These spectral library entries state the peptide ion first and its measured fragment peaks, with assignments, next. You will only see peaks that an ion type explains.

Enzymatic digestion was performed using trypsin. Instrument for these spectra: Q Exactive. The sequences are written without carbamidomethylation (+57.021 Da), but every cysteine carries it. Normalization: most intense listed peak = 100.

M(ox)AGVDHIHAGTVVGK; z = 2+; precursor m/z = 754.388
186.124	19	y2-H2O
187.108	8	y2-NH3
191.085	10	a2
204.135	100	y2
219.080	15	b2
251.151	7	internal HI
258.091	13	b3-H2O
276.102	19	b3
303.203	72	y3
347.176	18	a4
366.179	5	internal DHI
375.169	6	b4
402.271	9	y4
490.198	14	b5
503.235	6	b10(2+)
509.795	8	y10(2+)
544.752	38	b11-H2O(2+)
553.757	31	b11(2+)
560.340	20	y6
567.302	3	y11(2+)
594.288	16	b12-H2O(2+)
599.263	18	a6
603.293	17	b12(2+)
627.257	42	b6
631.378	25	y7
645.355	11	y13(2+)
652.823	6	b13(2+)
681.336	6	b14(2+)
712.343	16	a7
722.326	6	b7-H2O
740.341	37	b7
745.384	18	p-H2O(2+)
750.425	5	y8-H2O
768.438	61	y8
849.400	6	a8
877.403	21	b8
881.518	19	y9
948.435	23	b9
1005.460	6	b10
1018.581	18	y10
1088.495	19	b11-H2O
1106.503	11	b11
1133.611	17	y11
1187.562	21	b12-H2O
1205.575	20	b12
1304.640	25	b13
1361.676	6	b14
Conf.: very strong